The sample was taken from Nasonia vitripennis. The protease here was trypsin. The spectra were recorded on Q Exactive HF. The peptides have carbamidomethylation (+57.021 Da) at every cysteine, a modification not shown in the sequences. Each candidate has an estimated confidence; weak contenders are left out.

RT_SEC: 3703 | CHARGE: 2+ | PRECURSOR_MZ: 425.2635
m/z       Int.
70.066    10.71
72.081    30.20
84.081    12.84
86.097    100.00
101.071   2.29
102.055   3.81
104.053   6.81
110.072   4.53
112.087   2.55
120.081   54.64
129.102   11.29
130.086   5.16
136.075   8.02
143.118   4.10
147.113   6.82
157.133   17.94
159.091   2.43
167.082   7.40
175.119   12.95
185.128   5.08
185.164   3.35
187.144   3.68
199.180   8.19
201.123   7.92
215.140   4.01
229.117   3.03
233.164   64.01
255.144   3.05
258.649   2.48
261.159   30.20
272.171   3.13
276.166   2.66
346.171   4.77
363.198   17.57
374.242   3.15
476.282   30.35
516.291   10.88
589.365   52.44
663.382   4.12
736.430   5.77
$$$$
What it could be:
1) LFLISTR | 75%
2) LFILSTR | 25%
The sequence fits with Ile and with Leu.
Measured neutral mass: 848.512 Da
Assigned peaks, assuming the first: 86.097 immonium L/I | 112.087 immonium R-NH3 | 120.081 immonium F | 175.119 y1 | 201.123 internal IS | 233.164 a2 | 261.159 b2 | 276.166 y2 | 346.171 y3-NH3 | 363.198 y3 | 374.242 b3 | 476.282 y4 | 589.365 y5 | 736.430 y6